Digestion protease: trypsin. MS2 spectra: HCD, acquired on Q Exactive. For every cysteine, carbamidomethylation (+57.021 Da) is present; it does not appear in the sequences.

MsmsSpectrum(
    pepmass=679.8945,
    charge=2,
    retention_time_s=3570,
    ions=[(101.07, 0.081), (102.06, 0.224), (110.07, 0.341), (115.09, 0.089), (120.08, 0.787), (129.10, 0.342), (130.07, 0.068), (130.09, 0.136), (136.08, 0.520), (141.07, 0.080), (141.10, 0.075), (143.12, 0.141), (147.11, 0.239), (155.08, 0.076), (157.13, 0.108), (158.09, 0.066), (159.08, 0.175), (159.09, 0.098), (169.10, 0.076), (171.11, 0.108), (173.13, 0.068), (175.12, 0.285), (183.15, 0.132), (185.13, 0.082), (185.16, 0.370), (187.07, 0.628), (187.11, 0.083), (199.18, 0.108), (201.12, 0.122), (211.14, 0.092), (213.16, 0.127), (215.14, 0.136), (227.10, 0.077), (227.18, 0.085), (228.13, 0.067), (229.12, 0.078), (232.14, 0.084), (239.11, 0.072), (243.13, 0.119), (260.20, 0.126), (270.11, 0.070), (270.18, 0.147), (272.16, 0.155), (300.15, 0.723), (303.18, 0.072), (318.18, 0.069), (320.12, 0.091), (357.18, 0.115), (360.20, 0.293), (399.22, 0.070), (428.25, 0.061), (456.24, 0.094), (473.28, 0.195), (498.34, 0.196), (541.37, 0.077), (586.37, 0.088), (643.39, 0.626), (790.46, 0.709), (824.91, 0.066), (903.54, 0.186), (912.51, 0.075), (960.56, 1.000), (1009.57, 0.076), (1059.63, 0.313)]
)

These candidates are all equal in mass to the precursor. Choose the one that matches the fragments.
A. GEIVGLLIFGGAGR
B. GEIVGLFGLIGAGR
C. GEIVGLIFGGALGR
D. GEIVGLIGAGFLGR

Candidate B.

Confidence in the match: 0.99
Peak assignments: immonium E (102.06); immonium F (120.08); internal-GL-CO (143.12); y1-NH3 (158.09); a2 (159.08); internal-GL (171.11); y1 (175.12); internal-IV-CO (185.16); b2 (187.07); internal-LI-CO (199.18); internal-IV (213.16); internal-EI-CO (215.14); internal-LI (227.18); y2 (232.14); internal-EI (243.13); internal-IVG (270.18); a3 (272.16); b3 (300.15); y3 (303.18); internal-GLF (318.18); y4 (360.20); b4 (399.22); a5 (428.25); b5 (456.24); y5 (473.28); y6 (586.37); y7 (643.39); y8 (790.46); y9 (903.54); y10 (960.56); y11 (1059.63)